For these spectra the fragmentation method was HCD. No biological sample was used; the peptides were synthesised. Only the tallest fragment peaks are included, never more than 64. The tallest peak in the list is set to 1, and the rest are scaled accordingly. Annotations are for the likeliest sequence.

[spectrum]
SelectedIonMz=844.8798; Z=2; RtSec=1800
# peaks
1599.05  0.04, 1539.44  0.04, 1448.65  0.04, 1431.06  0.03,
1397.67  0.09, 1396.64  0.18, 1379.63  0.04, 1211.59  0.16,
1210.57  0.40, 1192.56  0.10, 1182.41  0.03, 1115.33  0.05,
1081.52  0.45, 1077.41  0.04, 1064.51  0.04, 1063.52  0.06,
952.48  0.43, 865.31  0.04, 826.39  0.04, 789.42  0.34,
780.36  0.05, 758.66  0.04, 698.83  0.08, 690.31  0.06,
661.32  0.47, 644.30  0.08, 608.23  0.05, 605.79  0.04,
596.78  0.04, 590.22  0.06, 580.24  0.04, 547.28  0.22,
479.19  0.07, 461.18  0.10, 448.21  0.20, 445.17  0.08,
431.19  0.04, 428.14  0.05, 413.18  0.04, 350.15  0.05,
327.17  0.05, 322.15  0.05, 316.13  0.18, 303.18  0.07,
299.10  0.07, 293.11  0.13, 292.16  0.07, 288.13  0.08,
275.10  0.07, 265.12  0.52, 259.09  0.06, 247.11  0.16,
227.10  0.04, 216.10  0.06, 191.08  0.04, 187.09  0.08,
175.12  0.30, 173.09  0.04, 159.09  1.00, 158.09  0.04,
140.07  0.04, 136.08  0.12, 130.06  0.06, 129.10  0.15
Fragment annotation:
imm(W) 159.09
a2+ 265.12
y6+ 661.32
y9+ 1081.52
y8+ 952.48
y10+ 1210.57
y7+ 789.42
y1+ 175.12
y5+ 547.28
y4+ 448.21
int WE 316.13
y11+ 1396.64
b2+ 293.11
imm(Y) 136.08
y10-H2O+ 1192.56
b3-H2O+ 461.18
int WEE 445.17
int WE-CO 288.13
y11++ 698.83
y6-NH3+ 644.30
b3+ 479.19
b2-H2O+ 275.10
int YK 292.16
int EE 259.09
y9-H2O+ 1063.52
b4-H2O+ 590.22
y11-NH3++ 690.31
int YW 350.15
y12++ 780.36
int YW-CO 322.15
b4+ 608.23
y10++ 605.79
y11-NH3+ 1379.63
y10-H2O++ 596.78
a4+ 580.24
y1-NH3+ 158.09
y4-NH3+ 431.19
Candidate: EYWEEYKNVGSER - very strong
Mods: none; Formula: C75H105N19O26; Theoretical neutral mass: 1687.7478 Da; Error: -1.6 ppm; Share of listed intensity explained: 80%; Bonds covered: 10 of 12; Precursor neutral mass: 1687.745 Da